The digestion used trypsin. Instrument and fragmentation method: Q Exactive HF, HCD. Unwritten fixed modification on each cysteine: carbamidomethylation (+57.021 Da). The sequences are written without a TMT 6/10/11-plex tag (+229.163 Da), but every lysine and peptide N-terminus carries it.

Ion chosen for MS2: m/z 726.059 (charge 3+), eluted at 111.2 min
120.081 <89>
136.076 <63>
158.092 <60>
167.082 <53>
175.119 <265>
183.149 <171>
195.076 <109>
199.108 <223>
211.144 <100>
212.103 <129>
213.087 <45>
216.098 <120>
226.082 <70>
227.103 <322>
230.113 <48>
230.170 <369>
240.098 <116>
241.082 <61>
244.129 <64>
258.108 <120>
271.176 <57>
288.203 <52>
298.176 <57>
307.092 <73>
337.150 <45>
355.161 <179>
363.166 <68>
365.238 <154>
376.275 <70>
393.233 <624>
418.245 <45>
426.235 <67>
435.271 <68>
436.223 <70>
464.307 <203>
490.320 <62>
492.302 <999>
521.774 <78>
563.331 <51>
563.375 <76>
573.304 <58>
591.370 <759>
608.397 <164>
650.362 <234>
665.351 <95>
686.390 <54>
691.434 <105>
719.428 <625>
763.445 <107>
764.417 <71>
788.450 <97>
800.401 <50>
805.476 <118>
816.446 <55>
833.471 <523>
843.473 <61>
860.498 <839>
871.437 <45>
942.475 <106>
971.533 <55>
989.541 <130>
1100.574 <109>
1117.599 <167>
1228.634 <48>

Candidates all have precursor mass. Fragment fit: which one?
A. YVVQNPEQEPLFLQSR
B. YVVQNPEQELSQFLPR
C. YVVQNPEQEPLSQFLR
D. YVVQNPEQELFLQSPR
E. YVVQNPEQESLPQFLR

Choose C, YVVQNPEQEPLSQFLR. Matches (b and y ions) = 11 for A, 9 for B, 14 for C, 9 for D and 12 for E.

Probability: 99%
Ion assignments:
imm(F) 120.081
imm(Y) 136.076
y1-NH3 158.092
y1 175.119
internal PL-CO 183.149
internal PE-CO 199.108
internal PL 211.144
internal NP 212.103
internal SQ 216.098
internal PE 227.103
internal EQ-CO 230.113
whole tag 230.170
internal EQ-H2O 240.098
internal EQ 258.108
y2-NH3 271.176
y2 288.203
internal PLS 298.176
internal PEQ-H2O 337.150
internal PEQ 355.161
internal SQF 363.166
a1 365.238
b1 393.233
y3-NH3 418.245
internal PLSQ 426.235
y3 435.271
a2 464.307
b2 492.302
y4 563.331
a3 563.375
internal PLSQF 573.304
b3 591.370
y5 650.362
internal PLSQFL 686.390
a4 691.434
b4 719.428
y6 763.445
a5 805.476
b5-NH3 816.446
b5 833.471
y7-NH3 843.473
y7 860.498
y8-H2O 971.533
y8 989.541
y9-NH3 1100.574
y9 1117.599
y10-H2O 1228.634